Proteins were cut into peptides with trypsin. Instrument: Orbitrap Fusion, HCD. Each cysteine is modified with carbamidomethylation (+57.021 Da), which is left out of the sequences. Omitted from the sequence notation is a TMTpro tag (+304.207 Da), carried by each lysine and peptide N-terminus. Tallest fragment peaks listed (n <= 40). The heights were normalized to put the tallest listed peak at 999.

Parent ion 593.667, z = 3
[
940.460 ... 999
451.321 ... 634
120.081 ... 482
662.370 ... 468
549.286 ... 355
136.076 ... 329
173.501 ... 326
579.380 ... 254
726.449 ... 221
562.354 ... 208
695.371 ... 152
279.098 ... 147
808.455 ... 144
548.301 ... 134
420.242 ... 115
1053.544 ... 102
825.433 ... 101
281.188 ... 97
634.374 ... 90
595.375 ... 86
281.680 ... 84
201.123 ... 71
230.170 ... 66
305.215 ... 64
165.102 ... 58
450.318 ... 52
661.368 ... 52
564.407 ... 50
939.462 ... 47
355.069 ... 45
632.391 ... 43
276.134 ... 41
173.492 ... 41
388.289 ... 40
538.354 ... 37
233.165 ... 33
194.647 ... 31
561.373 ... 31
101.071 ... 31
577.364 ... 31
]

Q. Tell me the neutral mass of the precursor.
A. (m/z − 1.00728) × 3 = 1777.979 Da.

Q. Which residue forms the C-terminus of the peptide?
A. K, lysine.

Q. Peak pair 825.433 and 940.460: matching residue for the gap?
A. Subtraction gives 115.027, which matches the residue mass of aspartate (D) (115.027).

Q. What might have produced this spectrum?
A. {"DQ(deam)IYDIFQK": "firm"}

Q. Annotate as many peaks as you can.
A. 451.321 y1 | 579.380 y2 | 726.449 y3 | 420.242 b1 | 549.286 b2 | 662.370 b3 | 825.433 b4 | 940.460 b5 | 1053.544 b6 | 561.373 y2-H2O | 562.354 y2-NH3 | 281.680 y2-NH3++ | 634.374 a3 | 276.134 int(FQ) | 279.098 int(YD) | 101.071 Imm-Q | 120.081 Imm-F | 136.076 Imm-Y | 305.215 whole tag

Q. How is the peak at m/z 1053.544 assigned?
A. For m/z 1053.544, the assignment is b6: the first 6 residues (DQIYDI), charge 1+.

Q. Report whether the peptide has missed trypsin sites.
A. No.

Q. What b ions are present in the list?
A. b1, b2, b3, b4, b5 and b6.

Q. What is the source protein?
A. Eukaryotic initiation factor 4A-I (Eif4a1, P60843), residues 194 to 202.